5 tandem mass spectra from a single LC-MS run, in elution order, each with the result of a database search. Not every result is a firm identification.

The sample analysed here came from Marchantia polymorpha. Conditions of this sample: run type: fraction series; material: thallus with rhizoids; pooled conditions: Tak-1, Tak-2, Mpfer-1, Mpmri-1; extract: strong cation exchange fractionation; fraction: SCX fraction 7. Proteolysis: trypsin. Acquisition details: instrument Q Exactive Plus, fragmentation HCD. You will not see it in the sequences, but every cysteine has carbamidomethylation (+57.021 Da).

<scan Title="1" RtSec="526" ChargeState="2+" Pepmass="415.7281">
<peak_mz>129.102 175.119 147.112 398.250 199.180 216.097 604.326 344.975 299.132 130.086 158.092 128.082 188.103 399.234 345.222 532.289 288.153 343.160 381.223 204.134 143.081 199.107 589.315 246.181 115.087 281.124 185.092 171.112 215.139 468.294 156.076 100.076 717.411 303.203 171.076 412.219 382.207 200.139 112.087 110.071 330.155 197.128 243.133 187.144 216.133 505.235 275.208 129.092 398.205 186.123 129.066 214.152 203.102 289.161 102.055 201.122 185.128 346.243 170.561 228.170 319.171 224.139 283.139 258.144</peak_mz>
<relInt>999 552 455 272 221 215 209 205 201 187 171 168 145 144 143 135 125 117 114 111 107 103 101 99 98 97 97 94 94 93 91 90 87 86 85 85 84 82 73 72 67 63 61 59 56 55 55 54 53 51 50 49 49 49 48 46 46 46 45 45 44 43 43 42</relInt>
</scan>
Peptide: VAAREER, low
Fragment ions: 102.055 immonium E, 112.087 immonium R-NH3, 158.092 y1-NH3, 171.112 b2, 175.119 y1, 214.152 a3, 224.139 b3-H2O, 381.223 b4-NH3, 398.250 b4, 589.315 y4

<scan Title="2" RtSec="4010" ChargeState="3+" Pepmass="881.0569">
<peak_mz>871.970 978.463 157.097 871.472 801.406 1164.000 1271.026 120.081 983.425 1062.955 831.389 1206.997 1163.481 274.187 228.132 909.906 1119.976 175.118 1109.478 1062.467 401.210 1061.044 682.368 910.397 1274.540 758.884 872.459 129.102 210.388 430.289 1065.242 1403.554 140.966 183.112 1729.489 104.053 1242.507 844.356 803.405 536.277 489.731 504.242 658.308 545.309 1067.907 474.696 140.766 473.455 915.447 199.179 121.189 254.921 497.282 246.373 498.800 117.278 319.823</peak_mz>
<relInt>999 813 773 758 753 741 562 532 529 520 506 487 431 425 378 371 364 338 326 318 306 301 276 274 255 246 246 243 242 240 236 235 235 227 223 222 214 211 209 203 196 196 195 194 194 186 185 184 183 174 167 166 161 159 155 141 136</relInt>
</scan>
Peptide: none found

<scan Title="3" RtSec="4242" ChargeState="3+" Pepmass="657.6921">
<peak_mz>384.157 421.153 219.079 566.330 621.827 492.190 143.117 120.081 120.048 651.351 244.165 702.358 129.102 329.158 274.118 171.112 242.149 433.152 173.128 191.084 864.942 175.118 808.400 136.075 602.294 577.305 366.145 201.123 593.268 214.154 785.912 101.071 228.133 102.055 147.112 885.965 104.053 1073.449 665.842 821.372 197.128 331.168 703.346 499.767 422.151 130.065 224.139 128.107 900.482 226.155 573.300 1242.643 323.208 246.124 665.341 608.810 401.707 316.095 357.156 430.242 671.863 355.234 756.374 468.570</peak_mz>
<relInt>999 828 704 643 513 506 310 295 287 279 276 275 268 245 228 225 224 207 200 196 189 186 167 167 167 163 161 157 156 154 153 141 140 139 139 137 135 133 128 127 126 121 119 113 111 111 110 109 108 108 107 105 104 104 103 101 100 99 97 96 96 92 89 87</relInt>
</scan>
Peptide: VTSLDLSGQNLIKPM(+15.99)NPK, moderate
Fragment ions: 101.071 immonium Q, 104.053 immonium M, 129.102 y1-H2O, 147.112 y1, 173.128 a2, 201.123 b2, 226.155 y2-H2O, 244.165 y2, 602.294 y5, 671.863 y12++, 785.912 y14++, 885.965 y16++
Apparently also in the isolation window: QLLSQASPPKVEDFPSAR (3+), giving 175.118 y1, 242.149 b2, 355.234 b3, 430.242 y4, 577.305 y5, 821.372 y7, 1242.643 y11

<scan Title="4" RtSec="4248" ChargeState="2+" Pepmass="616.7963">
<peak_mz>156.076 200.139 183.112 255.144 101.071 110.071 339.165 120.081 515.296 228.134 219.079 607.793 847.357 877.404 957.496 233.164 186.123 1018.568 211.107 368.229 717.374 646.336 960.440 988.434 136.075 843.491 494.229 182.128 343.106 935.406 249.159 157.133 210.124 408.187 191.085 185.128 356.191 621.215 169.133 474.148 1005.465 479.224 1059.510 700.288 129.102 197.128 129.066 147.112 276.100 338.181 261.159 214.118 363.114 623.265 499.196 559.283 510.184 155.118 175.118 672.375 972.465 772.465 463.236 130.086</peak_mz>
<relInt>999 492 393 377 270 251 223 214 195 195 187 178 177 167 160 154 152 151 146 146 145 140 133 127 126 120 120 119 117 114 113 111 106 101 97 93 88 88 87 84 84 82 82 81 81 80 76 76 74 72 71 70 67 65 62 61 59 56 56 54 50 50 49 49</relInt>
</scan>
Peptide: none found

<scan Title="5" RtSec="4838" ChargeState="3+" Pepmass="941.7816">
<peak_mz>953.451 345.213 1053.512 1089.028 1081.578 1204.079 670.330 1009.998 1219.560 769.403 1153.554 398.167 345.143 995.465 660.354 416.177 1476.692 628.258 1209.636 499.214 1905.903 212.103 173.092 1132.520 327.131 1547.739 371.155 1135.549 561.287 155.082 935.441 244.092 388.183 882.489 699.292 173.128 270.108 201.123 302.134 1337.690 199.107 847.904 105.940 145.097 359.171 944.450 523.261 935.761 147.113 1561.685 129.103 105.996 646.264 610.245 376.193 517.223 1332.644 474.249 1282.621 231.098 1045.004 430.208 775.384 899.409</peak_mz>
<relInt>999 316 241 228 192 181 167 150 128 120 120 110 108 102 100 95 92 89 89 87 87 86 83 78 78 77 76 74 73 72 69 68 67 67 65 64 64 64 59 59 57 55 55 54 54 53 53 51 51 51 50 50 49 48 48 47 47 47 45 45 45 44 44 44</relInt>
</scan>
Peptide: unidentified
Some peaks fit a peptide that may have been co-isolated: TVSEEQQGAAIVFFNSR (2+), giving 201.123 b2, 376.193 y3, 523.261 y4, 670.330 y5, 769.403 y6, 882.489 y7, 1081.578 y10, 1209.636 y11, 1337.690 y12